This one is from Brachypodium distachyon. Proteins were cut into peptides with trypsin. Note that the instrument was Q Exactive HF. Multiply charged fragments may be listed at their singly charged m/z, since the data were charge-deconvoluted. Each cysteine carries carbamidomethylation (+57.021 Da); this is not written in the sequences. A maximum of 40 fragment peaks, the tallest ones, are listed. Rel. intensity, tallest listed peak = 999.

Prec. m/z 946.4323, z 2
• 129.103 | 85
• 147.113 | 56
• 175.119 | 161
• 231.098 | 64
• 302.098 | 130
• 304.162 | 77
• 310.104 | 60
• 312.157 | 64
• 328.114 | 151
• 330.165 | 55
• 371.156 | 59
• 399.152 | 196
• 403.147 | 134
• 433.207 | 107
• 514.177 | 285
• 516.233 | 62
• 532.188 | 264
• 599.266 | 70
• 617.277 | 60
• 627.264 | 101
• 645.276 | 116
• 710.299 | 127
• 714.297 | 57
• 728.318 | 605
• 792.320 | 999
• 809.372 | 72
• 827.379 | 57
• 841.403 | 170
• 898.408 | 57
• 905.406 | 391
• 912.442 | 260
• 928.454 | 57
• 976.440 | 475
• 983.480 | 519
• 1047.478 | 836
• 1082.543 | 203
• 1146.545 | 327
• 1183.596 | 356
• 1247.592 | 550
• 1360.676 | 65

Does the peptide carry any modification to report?
Yes, it has oxidation on M13.

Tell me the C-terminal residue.
Arginine (R).

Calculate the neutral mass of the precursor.
By the relation M = (m/z − 1.00728) × 2, M is 1890.850 Da.

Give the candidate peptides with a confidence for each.
ETDADITVAALPM(+15.99)DEER
ID confidence: near certain, 99%

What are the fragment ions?
175.119: y1; 231.098: b2; 302.098: internal DAD; 304.162: y2; 312.157: internal DIT-H2O; 328.114: b3-H2O; 330.165: internal DIT; 399.152: b4-H2O; 403.147: internal TDAD; 433.207: y3; 514.177: b5-H2O; 532.188: b5; 617.277: a6; 627.264: b6-H2O; 645.276: b6; 728.318: y6-CH4SO; 792.320: y6; 827.379: b8-H2O; 841.403: y7-CH4SO; 898.408: b9-H2O; 905.406: y7; 912.442: y8-CH4SO; 976.440: y8; 983.480: y9-CH4SO; 1047.478: y9; 1082.543: b11-H2O; 1146.545: y10; 1183.596: y11-CH4SO; 1247.592: y11; 1360.676: y12

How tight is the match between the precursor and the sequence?
The m/z should be 946.4331 in theory, so the error is -0.9 ppm.

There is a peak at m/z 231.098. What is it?
The peak at m/z 231.098 comes from b2, that is, the first 2 residues (ET), charge 1+.

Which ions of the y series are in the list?
y1, y2, y3, y6, y7, y8, y9, y10, y11 and y12.